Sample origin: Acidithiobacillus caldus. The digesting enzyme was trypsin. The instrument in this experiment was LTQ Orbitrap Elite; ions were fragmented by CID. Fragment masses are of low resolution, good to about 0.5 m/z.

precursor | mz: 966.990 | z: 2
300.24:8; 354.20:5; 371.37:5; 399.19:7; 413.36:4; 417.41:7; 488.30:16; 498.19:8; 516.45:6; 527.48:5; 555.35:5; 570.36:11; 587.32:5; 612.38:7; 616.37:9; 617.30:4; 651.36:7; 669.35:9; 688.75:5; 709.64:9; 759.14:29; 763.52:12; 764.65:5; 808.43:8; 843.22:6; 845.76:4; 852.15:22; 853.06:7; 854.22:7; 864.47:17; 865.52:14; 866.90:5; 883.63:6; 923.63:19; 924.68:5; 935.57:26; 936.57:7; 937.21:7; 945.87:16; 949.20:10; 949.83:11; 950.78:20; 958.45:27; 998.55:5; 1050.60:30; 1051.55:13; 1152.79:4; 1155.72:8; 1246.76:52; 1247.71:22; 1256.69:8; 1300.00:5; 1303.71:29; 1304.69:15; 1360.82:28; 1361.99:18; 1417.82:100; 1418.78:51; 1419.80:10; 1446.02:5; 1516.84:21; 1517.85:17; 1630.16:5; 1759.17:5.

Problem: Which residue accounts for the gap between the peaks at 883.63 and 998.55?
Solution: Gap: 114.92 | Match: aspartate (D) | Residue mass: 115.03

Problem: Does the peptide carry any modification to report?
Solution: No, none to report.

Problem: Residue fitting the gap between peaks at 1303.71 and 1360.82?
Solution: The interval measures 57.11 and matches glycine (G), residue mass 57.02.

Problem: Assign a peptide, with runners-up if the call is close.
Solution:
#1 TESVVGGGPVDATFQAIER, 0.99

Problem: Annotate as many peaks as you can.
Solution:
616.37: y5
763.52: y6
864.47: y7
935.57: y8
1050.60: y9
1246.76: y11
1303.71: y12
1360.82: y13
1417.82: y14
709.64: y14(2+)
759.14: y15(2+)
808.43: y16(2+)
852.15: y17(2+)
516.45: b5
883.63: b10
998.55: b11
300.24: b3-18
399.19: b4-18
498.19: b5-18
555.35: b6-18
612.38: b7-18
669.35: b8-18
488.30: y4 or a5
1516.84: y15 or b16
617.30: y5 isotope
764.65: y6 isotope
936.57: y8 isotope
1247.71: y11 isotope
1304.69: y12 isotope
1361.99: y13 isotope
1418.78: y14 isotope

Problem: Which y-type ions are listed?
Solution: y5, y6, y7, y8, y9, y11, y12, y13, y14, y15, y16 and y17.